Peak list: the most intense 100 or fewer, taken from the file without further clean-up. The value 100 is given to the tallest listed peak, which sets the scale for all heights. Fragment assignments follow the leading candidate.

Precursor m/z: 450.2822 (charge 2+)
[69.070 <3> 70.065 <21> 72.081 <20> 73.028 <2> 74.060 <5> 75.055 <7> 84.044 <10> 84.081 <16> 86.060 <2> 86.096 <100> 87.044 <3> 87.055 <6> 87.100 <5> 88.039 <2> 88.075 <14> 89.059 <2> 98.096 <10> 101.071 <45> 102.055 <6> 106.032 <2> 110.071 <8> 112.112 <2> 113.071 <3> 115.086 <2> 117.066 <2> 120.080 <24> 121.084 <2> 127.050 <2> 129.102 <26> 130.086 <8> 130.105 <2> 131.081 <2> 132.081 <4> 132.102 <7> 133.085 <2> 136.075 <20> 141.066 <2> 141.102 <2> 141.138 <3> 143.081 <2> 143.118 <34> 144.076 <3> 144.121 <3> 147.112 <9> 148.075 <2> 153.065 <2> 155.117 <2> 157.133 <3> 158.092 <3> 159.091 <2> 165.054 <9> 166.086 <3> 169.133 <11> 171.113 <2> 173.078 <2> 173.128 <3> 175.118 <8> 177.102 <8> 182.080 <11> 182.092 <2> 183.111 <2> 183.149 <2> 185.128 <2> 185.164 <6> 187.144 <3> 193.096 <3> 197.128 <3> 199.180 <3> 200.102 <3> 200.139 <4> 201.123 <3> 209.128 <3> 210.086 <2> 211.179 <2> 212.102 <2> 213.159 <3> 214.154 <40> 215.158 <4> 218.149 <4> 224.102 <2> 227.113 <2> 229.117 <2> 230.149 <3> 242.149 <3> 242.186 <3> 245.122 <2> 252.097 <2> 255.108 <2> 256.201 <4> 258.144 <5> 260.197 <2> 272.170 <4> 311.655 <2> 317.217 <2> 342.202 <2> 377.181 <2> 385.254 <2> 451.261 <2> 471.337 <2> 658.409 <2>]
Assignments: no assignments
Interpretation: no peptide assigned
Precursor neutral mass: 898.550 Da

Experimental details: Recorded for this sample: genotype: wild type. Digestion protease: trypsin. Fragmented using HCD.